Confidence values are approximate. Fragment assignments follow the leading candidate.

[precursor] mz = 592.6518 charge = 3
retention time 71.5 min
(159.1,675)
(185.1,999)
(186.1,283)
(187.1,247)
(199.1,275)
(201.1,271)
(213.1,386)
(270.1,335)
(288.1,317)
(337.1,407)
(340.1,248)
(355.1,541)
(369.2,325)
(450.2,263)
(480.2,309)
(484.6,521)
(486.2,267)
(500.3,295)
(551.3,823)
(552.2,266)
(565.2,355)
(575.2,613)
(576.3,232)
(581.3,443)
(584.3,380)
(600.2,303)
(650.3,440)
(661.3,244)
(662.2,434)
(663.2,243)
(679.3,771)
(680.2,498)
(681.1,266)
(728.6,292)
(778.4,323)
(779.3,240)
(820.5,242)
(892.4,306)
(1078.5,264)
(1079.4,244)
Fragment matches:
ion	m/z
y3 +SCK	337.1
y4 +L	450.2
y5 +T	551.3
y6 +Q	679.3
y6++	340.1
y7 +V	778.4
y8 +N	892.4
y10 +DA	1078.5
b2 +LV	213.1
b4 +WT	500.3
y6-H2O	661.3
b5-H2O	581.3
a2	185.1
imm(W)	159.1
y5 iso1	552.2
Best hit: LVWTVVDANVQTLSCK
Conf.: almost certain
Modified residues: none
Formula: C79H130N20O24S
Bond coverage: 9 of 15
Observed mass: 1774.934 Da
Residues whose order the peaks leave open: L1-V2, W3-T4, D7-A8, S14-K16

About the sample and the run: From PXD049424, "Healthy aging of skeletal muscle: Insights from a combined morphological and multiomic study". Sampled organism(s): Homo sapiens. Experimental condition: material: skeletal muscle biopsy; clinical group: healthy (no neuromuscular disorder); extract: whole tissue protein lysate, tryptic digest. The peptides result from digestion with trypsin. Fragmentation: HCD; instrument: Orbitrap Fusion Lumos. Fragment masses are of low resolution, good to about 0.5 m/z.